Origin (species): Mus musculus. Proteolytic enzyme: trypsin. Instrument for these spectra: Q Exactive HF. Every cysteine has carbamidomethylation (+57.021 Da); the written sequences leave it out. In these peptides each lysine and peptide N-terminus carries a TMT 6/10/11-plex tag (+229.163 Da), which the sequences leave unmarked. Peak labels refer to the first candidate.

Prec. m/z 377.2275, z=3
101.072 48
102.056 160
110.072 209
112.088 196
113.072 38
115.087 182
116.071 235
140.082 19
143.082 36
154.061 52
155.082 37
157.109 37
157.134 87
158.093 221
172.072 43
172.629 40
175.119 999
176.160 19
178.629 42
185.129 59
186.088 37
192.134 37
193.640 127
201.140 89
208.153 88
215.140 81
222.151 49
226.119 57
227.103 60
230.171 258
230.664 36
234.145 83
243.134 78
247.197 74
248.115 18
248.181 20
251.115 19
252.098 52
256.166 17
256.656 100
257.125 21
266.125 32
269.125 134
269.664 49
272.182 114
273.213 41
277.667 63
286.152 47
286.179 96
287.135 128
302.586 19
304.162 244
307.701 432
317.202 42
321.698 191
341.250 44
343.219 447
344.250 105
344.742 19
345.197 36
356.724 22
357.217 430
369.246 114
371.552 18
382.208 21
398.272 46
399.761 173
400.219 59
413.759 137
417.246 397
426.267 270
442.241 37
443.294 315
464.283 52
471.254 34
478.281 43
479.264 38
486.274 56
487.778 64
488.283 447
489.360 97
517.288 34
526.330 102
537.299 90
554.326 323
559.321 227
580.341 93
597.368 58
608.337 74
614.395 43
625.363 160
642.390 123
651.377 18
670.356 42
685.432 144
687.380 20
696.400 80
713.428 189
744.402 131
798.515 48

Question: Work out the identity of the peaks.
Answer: y1 (175.119), y4 (488.283), b5^2 (357.217), y3 (417.246), b3-17 (554.326), b2 (443.294), b2-17 (426.267), intact tag (230.171), y2 (304.162), y5 (559.321), y1-17 (158.093), immonium R-17 (112.088), b4^2 (321.698), b5 (713.428), int. AA-28 (115.087), b4-17 (625.363), immonium E (102.056), a5 (685.432), b6^2 (413.759), y7 (744.402), y2-17 (287.135), b1^2 (193.640), b4 (642.390), b3^2 (286.179), int. AL-28 (157.134), int. LE-28 (215.140), b5-17 (696.400), int. LE (243.134), b3-17^2 (277.667), y3-17 (400.219), int. AL (185.129), b2^2 (222.151), immonium Q (101.072), y2-18 (286.152), b7^2 (478.281), a4 (614.395), y6-17 (670.356), y1-18 (157.109), int. GQ (186.088), int. AA (143.082), y4-17 (471.254), int. GQA (257.125), y6 (687.380), prec-17^3 (371.552), int. AAL (256.166)

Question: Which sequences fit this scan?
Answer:
1) RGQAALER - secure, 99%